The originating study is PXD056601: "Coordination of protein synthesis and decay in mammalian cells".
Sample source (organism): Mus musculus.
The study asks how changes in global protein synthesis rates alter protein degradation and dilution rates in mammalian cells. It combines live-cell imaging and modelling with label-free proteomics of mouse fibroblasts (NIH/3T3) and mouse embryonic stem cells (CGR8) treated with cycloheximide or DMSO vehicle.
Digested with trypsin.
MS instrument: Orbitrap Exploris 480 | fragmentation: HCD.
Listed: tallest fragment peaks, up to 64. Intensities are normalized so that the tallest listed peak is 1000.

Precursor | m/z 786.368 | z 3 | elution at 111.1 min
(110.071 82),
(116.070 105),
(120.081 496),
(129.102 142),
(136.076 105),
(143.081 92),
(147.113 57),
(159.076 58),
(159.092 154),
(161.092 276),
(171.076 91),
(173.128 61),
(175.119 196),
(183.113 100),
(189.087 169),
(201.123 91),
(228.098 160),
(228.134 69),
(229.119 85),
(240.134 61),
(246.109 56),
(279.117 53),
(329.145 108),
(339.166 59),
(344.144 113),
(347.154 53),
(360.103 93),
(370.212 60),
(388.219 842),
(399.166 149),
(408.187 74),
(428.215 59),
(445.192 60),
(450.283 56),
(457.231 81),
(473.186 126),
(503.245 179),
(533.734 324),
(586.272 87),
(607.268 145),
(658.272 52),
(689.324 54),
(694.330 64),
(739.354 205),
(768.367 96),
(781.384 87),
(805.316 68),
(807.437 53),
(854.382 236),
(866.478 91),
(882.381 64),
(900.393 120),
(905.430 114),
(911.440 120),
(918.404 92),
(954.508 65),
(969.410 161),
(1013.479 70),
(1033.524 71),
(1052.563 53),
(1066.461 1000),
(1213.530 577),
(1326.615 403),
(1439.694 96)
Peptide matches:
1. TSGTVEDDLIIFPDDC[+57.0215]EFKR, probability 99%
Modifications: carbamidomethylation on C16; Chemical formula: C102H157N25O37S; Monoisotopic mass: 2356.0893 Da; Intensity explained: 64%; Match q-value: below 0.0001
What each peak is: immonium F (120.081), internal GT (159.076), a2+ (161.092), b2-H2O+ (171.076), internal TV-CO (173.128), y1+ (175.119), internal TV-H2O (183.113), b2+ (189.087), internal TV (201.123), b3-H2O+ (228.098), internal VE (229.119), b3+ (246.109), b4-H2O+ (329.145), internal VED (344.144), b4+ (347.154), internal EDD (360.103), b5-H2O+ (428.215), internal TVED (445.192), y3+ (450.283), internal DDLI (457.231), internal EDDL (473.186), y8++ (533.734), y9++ (607.268), y5+ (739.354), b8+ (805.316), y6+ (854.382), b9-H2O+ (900.393), b9+ (918.404), y7+ (969.410), b10-H2O+ (1013.479), y8+ (1066.461), y9+ (1213.530), y10+ (1326.615), y11+ (1439.694)